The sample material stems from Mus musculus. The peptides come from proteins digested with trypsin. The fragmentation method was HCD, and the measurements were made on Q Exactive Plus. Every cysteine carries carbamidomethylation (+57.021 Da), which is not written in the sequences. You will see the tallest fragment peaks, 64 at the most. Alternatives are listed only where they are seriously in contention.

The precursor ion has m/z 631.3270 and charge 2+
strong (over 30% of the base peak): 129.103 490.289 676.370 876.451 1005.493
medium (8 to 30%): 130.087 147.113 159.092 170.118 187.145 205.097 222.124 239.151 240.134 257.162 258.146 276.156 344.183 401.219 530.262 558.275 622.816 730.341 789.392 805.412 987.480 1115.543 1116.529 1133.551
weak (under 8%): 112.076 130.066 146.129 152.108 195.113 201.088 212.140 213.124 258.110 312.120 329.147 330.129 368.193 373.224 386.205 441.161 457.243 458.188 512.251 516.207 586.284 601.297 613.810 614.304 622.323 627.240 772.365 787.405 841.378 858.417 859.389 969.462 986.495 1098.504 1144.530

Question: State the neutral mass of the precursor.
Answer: 1260.639 Da, obtained as 2 × (m/z − 1.00728).

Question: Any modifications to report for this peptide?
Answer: Yes - hydroxyisobutyrylation on K7.

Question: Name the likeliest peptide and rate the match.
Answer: KQEAEWK[+86.0368]EK
Confidence in the match: strong

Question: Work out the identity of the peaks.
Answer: 129.10 y1-H2O | 130.09 y1-NH3 | 147.11 y1 | 159.09 Imm-W | 201.09 internal-EA | 239.15 b2-H2O | 240.13 b2-NH3 | 257.16 b2 | 258.11 internal-QE | 258.15 y2-H2O | 276.16 y2 | 312.12 internal-EAE-H2O | 329.15 internal-QEA | 330.13 internal-EAE | 344.18 internal-K[+86.0368]E | 368.19 b3-H2O | 373.22 internal-WK[+86.0368]-CO | 386.21 b3 | 401.22 internal-WK[+86.0368] | 457.24 b4 | 458.19 internal-QEAE | 490.29 y3 | 512.25 internal-EWK[+86.0368]-H2O | 530.26 internal-EWK[+86.0368] | 558.28 b8++ | 586.28 b5 | 601.30 internal-AEWK[+86.0368] | 622.32 prec-H2O++ | 622.82 prec-NH3++ | 676.37 y4 | 772.37 b6 | 787.41 y5-H2O | 805.41 y5 | 876.45 y6 | 986.50 b7 | 987.48 y7-H2O | 1005.49 y7 | 1098.50 b8-NH3 | 1115.54 b8 | 1116.53 y8-NH3 | 1133.55 y8

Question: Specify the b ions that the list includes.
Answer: b2, b3, b4, b5, b6, b7 and b8.

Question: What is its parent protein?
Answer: Clathrin light chain A (Clta, O08585), residues 129 to 137.

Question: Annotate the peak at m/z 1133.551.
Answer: m/z 1133.551 is due to y8, that is, the last 8 residues (QEAEWKEK), charge 1+.

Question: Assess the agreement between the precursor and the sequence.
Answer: m/z calculated: 631.3248. Resulting error: +3.5 ppm.